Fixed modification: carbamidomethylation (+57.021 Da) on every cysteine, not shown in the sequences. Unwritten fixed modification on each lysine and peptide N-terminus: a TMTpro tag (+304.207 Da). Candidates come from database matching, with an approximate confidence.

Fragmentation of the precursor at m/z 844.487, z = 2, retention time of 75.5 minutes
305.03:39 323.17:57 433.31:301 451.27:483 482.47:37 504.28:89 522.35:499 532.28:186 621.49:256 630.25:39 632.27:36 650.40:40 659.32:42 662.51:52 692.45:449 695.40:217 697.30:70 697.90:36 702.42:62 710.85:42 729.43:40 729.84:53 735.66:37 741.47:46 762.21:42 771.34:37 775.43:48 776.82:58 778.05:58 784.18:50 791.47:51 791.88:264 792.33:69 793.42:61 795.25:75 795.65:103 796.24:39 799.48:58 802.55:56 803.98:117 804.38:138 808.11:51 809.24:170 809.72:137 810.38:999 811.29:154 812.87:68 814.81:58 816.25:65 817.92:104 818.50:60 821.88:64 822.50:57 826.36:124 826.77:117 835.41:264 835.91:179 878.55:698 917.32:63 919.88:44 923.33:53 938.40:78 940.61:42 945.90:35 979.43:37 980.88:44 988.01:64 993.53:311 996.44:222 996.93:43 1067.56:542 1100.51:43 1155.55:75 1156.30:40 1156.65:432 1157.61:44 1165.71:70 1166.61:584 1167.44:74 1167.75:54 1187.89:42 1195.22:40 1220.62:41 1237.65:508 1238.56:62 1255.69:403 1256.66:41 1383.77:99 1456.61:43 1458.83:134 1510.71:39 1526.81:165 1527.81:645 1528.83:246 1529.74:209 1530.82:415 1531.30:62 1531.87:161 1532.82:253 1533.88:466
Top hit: QVYDWAVAK, probability 0.99
Modified residues: only the fixed ones; Monoisotopic mass: 1686.9590 Da; Explained intensity: 53%; Protein match: chitinase (KY5_0983, A0A291Q2N5); Taxon: Streptomyces formicae; Observed mass: 1686.959 Da
Fragment annotation:
- 810.38: b4
- 878.55: y5
- 1166.61: b7
- 1067.56: b6
- 1237.65: b8
- 522.35: y2
- 451.27: y1
- 692.45: y4
- 1156.65: y7
- 1255.69: y8
- 993.53: y6
- 433.31: b1
- 835.41: p-H2O++
- 621.49: y3
- 996.44: b5
- 695.40: b3
- 532.28: b2
- 811.29: b4 13C
- 504.28: a2 or y2-H2O
- 1167.44: b7 13C
- 792.33: b4-H2O
- 1238.56: b8 13C
- 1157.61: y7 13C
- 1220.62: b8-NH3
- 1256.66: y8 13C
- 979.43: b5-NH3

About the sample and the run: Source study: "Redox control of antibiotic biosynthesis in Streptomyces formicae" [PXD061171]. The sample originates from Streptomyces formicae. Sample details: material: whole-cell biomass; medium: SFM agar; time: 5 days growth. The protease here was trypsin. Spectra were acquired by CID fragmentation; the instrument was Orbitrap Eclipse. Fragments were measured at unit resolution, so match them within 0.5 m/z.